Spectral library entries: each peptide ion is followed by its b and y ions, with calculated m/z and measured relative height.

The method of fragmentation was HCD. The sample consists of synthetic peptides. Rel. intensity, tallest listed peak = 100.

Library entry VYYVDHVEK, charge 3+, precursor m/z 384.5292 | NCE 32
147.113 : 40 "y1"; 256.645 : 3 "y4(2+)"; 263.139 : 34 "b2"
276.155 : 19 "y2"; 314.158 : 2 "y5(2+)"; 363.693 : 8 "y6(2+)"
375.224 : 15 "y3"; 426.202 : 1 "b3"; 445.224 : 51 "y7(2+)"
512.283 : 27 "y4"; 526.756 : 18 "y8(2+)"; 627.310 : 84 "y5"
726.378 : 100 "y6"; 777.357 : 4 "b6"; 889.441 : 30 "y7"

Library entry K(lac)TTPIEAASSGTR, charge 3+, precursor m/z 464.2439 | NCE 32
175.119 : 61 "y1"; 250.639 : 9 "b4(2+)"; 254.130 : 21 "y5(2+)"
276.167 : 16 "y2"; 289.648 : 2 "y6(2+)"; 302.171 : 22 "b2"
307.181 : 9 "b5(2+)"; 333.188 : 42 "y3"; 371.703 : 23 "b6(2+)"
403.219 : 37 "b3"; 420.220 : 38 "y4"; 442.740 : 8 "b8(2+)"
486.256 : 7 "b9(2+)"; 500.271 : 17 "b4"; 507.252 : 100 "y5"
529.772 : 1 "b10(2+)"; 545.280 : 1 "y11(2+)"; 558.283 : 1 "b11(2+)"
578.289 : 58 "y6"; 608.806 : 1 "b12(2+)"; 613.356 : 53 "b5"
649.326 : 86 "y7"; 742.398 : 41 "b6"; 778.369 : 20 "y8"
813.435 : 6 "b7"

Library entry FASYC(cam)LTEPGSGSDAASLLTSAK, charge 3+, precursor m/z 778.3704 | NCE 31
147.113 : 70 "y1"; 218.150 : 23 "y2"; 219.113 : 36 "b2"
305.182 : 27 "y3"; 306.145 : 22 "b3"; 406.230 : 25 "y4"
431.256 : 37 "y9(2+)"; 469.208 : 20 "b4"; 519.314 : 31 "y5"
532.285 : 6 "y11(2+)"; 560.796 : 3 "y12(2+)"; 629.239 : 6 "b5"
632.398 : 10 "y6"; 632.823 : 10 "y14(2+)"; 681.349 : 76 "y15(2+)"
719.430 : 76 "y7"; 742.323 : 7 "b6"; 790.467 : 71 "y8"
796.394 : 5 "y17(2+)"; 843.371 : 12 "b7"; 852.936 : 1 "y18(2+)"
861.504 : 46 "y9"; 972.413 : 24 "b8"; 976.531 : 55 "y10"
1063.563 : 59 "y11"; 1069.466 : 1 "b9"; 1093.518 : 9 "y22(2+)"
1120.584 : 100 "y12"; 1126.487 : 5 "b10"; 1207.616 : 13 "y13"
1213.519 : 1 "b11"; 1264.638 : 17 "y14"; 1361.691 : 51 "y15"
1591.781 : 4 "y17"

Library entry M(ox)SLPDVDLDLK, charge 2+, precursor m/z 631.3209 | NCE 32
147.113 : 45 "y1"; 235.075 : 86 "b2"; 260.197 : 27 "y2"
348.159 : 67 "b3"; 375.224 : 13 "y3"; 445.212 : 7 "b4"
457.745 : 24 "y8(2+)"; 603.335 : 24 "y5"; 702.403 : 10 "y6"
817.430 : 13 "y7"; 887.418 : 1 "b8"; 914.483 : 100 "y8"
1002.445 : 1 "b9"; 1027.567 : 12 "y9"; 1114.599 : 9 "y10"

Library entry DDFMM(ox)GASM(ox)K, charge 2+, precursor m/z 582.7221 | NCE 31
147.113 : 69 "y1"; 231.061 : 71 "b2"; 294.148 : 17 "y2"
328.641 : 8 "y6(2+)"; 378.130 : 70 "b3"; 381.180 : 59 "y3"
394.161 : 63 "y7(2+)"; 452.217 : 36 "y4"; 467.695 : 14 "y8(2+)"
509.170 : 16 "b4"; 509.239 : 100 "y5"; 656.205 : 1 "b5"
656.274 : 93 "y6"; 787.315 : 83 "y7"; 934.383 : 10 "y8"
1049.410 : 2 "y9"

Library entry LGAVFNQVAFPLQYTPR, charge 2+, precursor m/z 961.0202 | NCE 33
171.113 : 16 "b2"; 175.119 : 19 "y1"; 242.150 : 39 "b3"
272.172 : 15 "y2"; 341.218 : 8 "b4"; 373.219 : 9 "y3"
664.341 : 5 "y5"; 730.388 : 9 "b7"; 874.478 : 74 "y7"
1021.547 : 42 "y8"; 1092.584 : 100 "y9"; 1191.652 : 58 "y10"
1319.711 : 24 "y11"; 1433.754 : 39 "y12"; 1580.822 : 27 "y13"

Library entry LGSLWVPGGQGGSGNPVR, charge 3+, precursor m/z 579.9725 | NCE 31
171.113 : 11 "b2"; 175.119 : 80 "y1"; 186.124 : 22 "y3(2+)"
258.145 : 66 "b3"; 274.187 : 5 "y2"; 371.240 : 62 "y3"
372.193 : 3 "y8(2+)"; 436.223 : 12 "y9(2+)"; 493.244 : 2 "y11(2+)"
541.771 : 100 "y12(2+)"; 557.308 : 37 "b5"; 591.305 : 2 "y13(2+)"
629.337 : 22 "y6"; 656.377 : 33 "b6"; 686.358 : 37 "y7"
743.379 : 92 "y8"; 810.451 : 1 "b8"; 812.913 : 1 "y17(2+)"
867.472 : 3 "b9"; 871.438 : 10 "y9"; 928.460 : 5 "y10"
985.481 : 27 "y11"; 1082.534 : 3 "y12"; 1109.574 : 2 "b12"

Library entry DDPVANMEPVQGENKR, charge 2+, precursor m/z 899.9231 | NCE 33
175.119 : 22 "y1"; 231.061 : 4 "b2"; 303.214 : 6 "y2"
328.114 : 36 "b3"; 417.257 : 5 "y3"; 427.182 : 17 "b4"
464.254 : 3 "y8(2+)"; 498.219 : 18 "b5"; 603.321 : 12 "y5"
612.262 : 8 "b6"; 686.836 : 6 "y12(2+)"; 731.379 : 8 "y6"
743.303 : 3 "b7"; 784.896 : 17 "y14(2+)"; 830.448 : 4 "y7"
927.501 : 100 "y8"; 1056.543 : 28 "y9"; 1187.584 : 33 "y10"
1301.627 : 30 "y11"; 1372.664 : 30 "y12"; 1471.732 : 4 "y13"

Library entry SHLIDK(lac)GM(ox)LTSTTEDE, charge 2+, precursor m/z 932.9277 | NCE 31
148.060 : 51 "y1"; 225.098 : 74 "b2"; 263.087 : 79 "y2"
338.182 : 89 "b3"; 392.130 : 39 "y3"; 451.266 : 57 "b4"
485.737 : 14 "b8(2+)"; 493.178 : 26 "y4"; 542.279 : 15 "b9(2+)"
566.293 : 52 "b5"; 592.803 : 52 "b10(2+)"; 594.225 : 13 "y5"
636.319 : 15 "b11(2+)"; 681.257 : 24 "y6"; 764.340 : 11 "y13(2+)"
766.409 : 35 "b6"; 782.305 : 6 "y7"; 823.431 : 16 "b7"
895.389 : 2 "y8"; 970.466 : 100 "b8"; 1083.550 : 60 "b9"
1184.598 : 51 "b10"; 1271.630 : 5 "b11"

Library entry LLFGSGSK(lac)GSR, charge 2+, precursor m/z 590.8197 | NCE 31
175.119 : 30 "y1"; 227.175 : 63 "b2"; 262.151 : 2 "y2"
303.664 : 3 "y5(2+)"; 319.172 : 6 "y3"; 332.175 : 2 "y6(2+)"
374.244 : 5 "b3"; 375.691 : 9 "y7(2+)"; 404.201 : 3 "y8(2+)"
431.265 : 1 "b4"; 477.736 : 15 "y9(2+)"; 518.297 : 2 "b5"
519.289 : 3 "y4"; 575.319 : 1 "b6"; 606.321 : 4 "y5"
663.342 : 22 "y6"; 750.374 : 29 "y7"; 807.396 : 87 "y8"
954.464 : 100 "y9"; 1067.548 : 13 "y10"

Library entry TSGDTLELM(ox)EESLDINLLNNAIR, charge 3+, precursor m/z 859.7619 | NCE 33
175.119 : 100 "y1"; 189.087 : 8 "b2"; 288.203 : 11 "y2"
473.283 : 11 "y4"; 575.267 : 8 "b6"; 587.326 : 50 "y5"
700.410 : 56 "y6"; 813.494 : 20 "y7"; 927.537 : 50 "y8"
1040.621 : 19 "y9"; 1155.648 : 26 "y10"; 1355.764 : 12 "y12"